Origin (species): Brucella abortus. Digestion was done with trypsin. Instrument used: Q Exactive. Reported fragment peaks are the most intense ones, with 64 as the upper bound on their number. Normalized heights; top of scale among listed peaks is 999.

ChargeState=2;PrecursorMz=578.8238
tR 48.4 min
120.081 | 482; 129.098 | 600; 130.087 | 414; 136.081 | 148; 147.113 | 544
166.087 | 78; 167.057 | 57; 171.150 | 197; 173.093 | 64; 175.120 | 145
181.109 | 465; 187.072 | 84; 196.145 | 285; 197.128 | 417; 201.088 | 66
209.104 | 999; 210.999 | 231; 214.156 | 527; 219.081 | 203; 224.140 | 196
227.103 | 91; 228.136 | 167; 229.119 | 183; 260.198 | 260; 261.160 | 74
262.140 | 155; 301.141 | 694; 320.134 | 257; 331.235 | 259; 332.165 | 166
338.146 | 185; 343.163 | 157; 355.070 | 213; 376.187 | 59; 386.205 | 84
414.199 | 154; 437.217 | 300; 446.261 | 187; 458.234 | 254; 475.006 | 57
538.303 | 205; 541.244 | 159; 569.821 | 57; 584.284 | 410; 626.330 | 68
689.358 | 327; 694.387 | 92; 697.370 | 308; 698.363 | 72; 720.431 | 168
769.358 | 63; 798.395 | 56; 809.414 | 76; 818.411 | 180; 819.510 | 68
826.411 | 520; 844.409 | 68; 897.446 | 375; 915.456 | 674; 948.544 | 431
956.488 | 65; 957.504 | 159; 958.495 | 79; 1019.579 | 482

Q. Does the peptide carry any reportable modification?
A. Negative.

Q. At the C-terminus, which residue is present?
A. K, lysine.

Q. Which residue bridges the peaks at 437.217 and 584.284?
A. The spacing of 147.067 matches phenylalanine (F), whose residue mass is 147.068.

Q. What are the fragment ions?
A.
147.113: y1 +K
260.198: y2 +L
331.235: y3 +A
720.431: y6 +FLE
948.544: y8 +EV
1019.579: y9 +A
209.104: b2 +HA
338.146: b3 +E
437.217: b4 +V
584.284: b5 +F
697.370: b6 +L
826.411: b7 +E
897.446: b8 +A
130.087: y1-NH3
320.134: b3-H2O
181.109: a2
569.821: parent-H2O^2+
173.093: internal-AE-CO
201.088: internal-AE
229.119: internal-EV
261.160: internal-FL
376.187: internal-EVF
120.081: imm. F

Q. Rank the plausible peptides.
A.
1. HAEVFLEALK [99%]

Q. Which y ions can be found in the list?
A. y1, y2, y3, y6, y8 and y9.